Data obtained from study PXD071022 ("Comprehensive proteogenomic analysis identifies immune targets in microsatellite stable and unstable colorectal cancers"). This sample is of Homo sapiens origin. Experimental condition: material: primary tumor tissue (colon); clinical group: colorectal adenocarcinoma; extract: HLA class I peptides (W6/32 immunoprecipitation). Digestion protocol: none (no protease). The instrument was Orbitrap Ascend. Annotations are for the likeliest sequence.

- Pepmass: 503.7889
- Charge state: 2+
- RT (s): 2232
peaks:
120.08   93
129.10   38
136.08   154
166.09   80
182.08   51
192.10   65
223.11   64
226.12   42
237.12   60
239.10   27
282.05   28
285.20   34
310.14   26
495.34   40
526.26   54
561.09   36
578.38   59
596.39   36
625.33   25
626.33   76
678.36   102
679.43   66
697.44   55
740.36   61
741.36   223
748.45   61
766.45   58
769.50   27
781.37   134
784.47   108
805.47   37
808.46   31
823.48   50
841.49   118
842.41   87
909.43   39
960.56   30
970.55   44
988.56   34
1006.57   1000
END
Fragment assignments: 166.09 y1; 223.11 y2; 310.14 y3; 285.20 b2; 495.34 b4; 596.39 b5; 697.44 b6; 784.47 b7; 841.49 b8; 578.38 b5-H2O; 679.43 b6-H2O; 766.45 b7-H2O; 823.48 b8-H2O; 1006.57 p; 120.08 immonium F
Possible sequences: {"RKPLTTSGF": 0.99}
Theoretical neutral mass: 1005.5607 Da; Explained intensity: 55%; Source protein: Centrosomal protein of 170 kDa (CEP170, Q5SW79); Measured neutral mass: 1005.563 Da